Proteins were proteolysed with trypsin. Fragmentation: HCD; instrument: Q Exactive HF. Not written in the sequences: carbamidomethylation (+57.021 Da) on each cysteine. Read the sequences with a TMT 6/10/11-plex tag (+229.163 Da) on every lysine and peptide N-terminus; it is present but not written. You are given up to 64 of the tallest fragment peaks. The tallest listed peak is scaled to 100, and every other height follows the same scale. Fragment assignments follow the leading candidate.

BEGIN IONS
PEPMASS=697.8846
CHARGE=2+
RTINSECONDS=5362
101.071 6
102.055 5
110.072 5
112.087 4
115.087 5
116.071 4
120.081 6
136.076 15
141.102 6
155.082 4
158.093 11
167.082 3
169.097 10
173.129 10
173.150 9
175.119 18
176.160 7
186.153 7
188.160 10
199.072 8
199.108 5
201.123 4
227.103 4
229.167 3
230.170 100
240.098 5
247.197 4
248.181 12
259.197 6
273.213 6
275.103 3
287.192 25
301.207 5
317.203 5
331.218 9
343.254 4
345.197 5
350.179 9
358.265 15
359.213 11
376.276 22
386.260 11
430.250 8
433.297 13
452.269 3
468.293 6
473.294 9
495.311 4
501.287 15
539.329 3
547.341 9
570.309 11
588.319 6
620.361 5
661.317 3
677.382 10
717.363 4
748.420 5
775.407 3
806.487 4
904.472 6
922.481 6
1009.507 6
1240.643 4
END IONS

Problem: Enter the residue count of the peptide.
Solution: It contains 12 residues.

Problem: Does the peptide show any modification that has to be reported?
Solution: No modifications to list.

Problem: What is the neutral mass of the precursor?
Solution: It comes to 1393.755 Da, via (m/z − 1.00728) × 2.

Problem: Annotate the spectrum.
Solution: y1 (175.119), y8 (775.407), y10 (1009.507), b1 (287.192), b2 (386.260), b3 (473.294), b4 (620.361), b5 (677.382), b6 (748.420), b8 (922.481), y1-NH3 (158.093), b8-H2O (904.472), a1 (259.197), a2 (358.265), Imm-Q (101.071), Imm-R-NH3 (112.087), Imm-F (120.081), whole tag (230.170)

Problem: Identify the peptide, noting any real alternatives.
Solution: {"GVSFGASSLQGR": "confident"}

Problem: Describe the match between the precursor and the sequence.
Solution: That is an error of +2.1 ppm, since the calculated m/z is 697.8831.

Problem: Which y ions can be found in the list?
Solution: y1, y8 and y10.